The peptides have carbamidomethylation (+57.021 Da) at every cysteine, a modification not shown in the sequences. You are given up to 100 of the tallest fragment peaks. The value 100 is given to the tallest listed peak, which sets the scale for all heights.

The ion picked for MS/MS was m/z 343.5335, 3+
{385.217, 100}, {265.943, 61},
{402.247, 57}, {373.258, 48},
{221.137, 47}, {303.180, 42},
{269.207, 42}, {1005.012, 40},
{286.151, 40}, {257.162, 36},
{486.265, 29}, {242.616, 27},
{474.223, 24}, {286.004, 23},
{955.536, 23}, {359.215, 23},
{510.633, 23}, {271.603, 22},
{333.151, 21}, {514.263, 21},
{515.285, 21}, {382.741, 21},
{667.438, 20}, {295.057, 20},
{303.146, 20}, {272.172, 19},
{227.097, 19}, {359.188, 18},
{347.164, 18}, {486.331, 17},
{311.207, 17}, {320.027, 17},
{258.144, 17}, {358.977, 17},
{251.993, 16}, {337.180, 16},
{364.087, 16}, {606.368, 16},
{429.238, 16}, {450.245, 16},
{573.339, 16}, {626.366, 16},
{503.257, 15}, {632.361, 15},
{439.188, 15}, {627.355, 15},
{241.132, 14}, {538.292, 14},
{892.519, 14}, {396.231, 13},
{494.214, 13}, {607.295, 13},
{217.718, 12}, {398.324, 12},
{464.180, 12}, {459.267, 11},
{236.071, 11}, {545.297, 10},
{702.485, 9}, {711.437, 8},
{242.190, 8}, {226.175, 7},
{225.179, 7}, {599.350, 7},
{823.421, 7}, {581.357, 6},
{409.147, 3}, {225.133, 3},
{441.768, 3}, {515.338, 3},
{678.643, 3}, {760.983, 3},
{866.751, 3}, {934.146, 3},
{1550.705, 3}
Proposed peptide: RIDEIVQR
Est. probability: 95%
Precursor mass error: +1.2 ppm | Intensity explained: 20% | Backbone bonds with an ion: 4 of 7 | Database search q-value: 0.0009 | From protein: eIF-2-alpha kinase GCN2 (GCN2, P15442) | Species: Saccharomyces cerevisiae | Order taken from the database: R1-D3, Q7-R8
Labelled peaks:
303.180,y2+
402.247,y3+
515.338,y4+
385.217,b3+
514.263,b4+
627.355,b5+
286.151,y2-NH3+
626.366,y5-H2O+

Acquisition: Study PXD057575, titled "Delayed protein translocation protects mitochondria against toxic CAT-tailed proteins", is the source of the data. Sample: Saccharomyces cerevisiae. Conditions of this sample: material: cells; treatment: GFP-Trap pull-down of NS-mtGFP; medium: SLac-Ura with 0.5% galactose; time: 20 h growth; extract: on-bead tryptic digest. The proteins underwent trypsin digestion. MS used: impact II. Multiply charged fragments may be listed at their singly charged m/z, since the data were charge-deconvoluted.